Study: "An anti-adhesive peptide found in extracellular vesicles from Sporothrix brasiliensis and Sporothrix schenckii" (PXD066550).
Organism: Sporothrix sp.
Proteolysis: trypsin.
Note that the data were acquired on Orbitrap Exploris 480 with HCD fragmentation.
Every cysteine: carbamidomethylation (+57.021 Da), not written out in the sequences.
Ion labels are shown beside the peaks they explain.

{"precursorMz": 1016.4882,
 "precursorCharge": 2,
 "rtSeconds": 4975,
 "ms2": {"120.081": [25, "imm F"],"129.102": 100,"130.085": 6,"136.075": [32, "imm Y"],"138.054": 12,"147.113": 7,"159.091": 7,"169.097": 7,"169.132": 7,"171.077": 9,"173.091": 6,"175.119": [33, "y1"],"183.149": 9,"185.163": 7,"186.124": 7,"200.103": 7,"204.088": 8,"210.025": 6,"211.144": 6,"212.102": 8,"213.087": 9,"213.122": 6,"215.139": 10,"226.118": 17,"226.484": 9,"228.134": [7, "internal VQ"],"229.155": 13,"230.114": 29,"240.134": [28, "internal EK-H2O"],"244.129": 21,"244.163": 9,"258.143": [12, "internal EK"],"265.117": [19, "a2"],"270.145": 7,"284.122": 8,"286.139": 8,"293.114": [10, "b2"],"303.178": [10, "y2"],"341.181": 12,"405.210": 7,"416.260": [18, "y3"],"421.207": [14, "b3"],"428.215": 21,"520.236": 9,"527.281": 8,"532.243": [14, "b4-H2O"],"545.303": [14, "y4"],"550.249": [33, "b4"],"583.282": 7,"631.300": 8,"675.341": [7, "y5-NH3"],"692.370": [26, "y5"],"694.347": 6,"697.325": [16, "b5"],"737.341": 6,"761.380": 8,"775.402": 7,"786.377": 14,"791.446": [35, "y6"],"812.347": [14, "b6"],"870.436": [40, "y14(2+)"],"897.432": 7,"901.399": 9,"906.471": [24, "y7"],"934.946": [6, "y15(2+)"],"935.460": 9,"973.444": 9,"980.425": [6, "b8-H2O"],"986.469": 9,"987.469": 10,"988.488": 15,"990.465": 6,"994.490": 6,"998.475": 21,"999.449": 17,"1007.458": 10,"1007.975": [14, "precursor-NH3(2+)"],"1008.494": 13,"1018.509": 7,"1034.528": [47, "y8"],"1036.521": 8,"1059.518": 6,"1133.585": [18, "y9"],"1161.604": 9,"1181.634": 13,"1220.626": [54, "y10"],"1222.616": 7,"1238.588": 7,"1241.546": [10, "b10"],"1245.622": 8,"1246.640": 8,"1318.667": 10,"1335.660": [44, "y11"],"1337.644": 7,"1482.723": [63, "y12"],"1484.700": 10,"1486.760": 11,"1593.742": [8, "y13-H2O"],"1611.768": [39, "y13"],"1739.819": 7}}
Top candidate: YEKEFDSVQDVFELQR
How sure: 0.99
Modifications: none
Chemical formula: C91H134N22O31
Error: +1.6 ppm
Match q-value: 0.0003
Neutral mass: 2030.962 Da
Order not fixed by the main ion series: none